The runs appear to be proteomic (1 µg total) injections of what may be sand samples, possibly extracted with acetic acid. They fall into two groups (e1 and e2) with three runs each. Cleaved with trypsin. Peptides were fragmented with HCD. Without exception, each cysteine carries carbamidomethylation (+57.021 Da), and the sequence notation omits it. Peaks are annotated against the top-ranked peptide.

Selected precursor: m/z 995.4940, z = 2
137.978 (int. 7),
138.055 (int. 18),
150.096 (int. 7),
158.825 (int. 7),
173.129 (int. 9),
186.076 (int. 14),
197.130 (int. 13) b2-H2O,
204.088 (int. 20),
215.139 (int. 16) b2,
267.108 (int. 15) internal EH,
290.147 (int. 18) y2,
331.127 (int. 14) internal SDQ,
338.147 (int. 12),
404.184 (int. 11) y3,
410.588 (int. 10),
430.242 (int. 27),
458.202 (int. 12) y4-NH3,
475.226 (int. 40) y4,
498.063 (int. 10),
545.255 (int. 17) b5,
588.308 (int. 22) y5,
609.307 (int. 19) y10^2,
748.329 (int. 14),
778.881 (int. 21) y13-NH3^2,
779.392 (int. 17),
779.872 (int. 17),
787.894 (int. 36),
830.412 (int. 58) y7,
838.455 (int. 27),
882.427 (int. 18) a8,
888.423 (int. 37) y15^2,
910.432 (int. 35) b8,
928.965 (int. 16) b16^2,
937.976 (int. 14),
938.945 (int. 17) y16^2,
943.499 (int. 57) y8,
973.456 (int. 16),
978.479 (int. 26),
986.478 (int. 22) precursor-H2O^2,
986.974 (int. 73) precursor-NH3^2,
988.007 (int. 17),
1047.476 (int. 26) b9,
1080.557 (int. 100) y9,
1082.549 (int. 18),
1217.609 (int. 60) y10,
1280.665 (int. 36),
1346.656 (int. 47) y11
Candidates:
- LTSDQVEHHLNQIANRD [99%]
Elemental formula: C82H132N28O30
Monoisotopic mass: 1988.9664 Da
Share of listed intensity explained: 67%
Neutral mass: 1988.973 Da
Order taken from the database: S3-Q5, N11-Q12